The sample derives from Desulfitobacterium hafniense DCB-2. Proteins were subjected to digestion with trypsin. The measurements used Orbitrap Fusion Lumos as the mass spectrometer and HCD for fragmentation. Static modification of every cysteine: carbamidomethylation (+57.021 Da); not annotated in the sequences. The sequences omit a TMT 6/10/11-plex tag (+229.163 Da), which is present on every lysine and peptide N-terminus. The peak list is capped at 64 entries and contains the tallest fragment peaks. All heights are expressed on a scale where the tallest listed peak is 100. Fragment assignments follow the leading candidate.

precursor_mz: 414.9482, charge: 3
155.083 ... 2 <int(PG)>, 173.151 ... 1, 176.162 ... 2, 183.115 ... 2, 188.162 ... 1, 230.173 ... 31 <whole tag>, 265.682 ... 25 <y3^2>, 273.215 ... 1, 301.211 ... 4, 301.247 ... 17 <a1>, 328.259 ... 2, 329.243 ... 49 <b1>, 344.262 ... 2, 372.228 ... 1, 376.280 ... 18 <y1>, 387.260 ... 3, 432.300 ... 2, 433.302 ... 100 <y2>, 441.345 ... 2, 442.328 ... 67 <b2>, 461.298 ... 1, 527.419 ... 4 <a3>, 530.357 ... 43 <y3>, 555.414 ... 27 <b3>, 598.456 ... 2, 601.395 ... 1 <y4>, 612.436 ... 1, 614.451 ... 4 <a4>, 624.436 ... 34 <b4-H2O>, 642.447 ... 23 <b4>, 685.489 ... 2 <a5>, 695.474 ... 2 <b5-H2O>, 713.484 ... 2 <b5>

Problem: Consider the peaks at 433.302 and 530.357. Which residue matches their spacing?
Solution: Measured gap 97.055 versus residue mass 97.053: a match to proline (P).

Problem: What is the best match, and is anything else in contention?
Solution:
- VIISAPGK 0.99

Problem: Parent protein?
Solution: Glyceraldehyde-3-phosphate dehydrogenase (Dhaf_2756, B8FWG9), residues 118 to 125.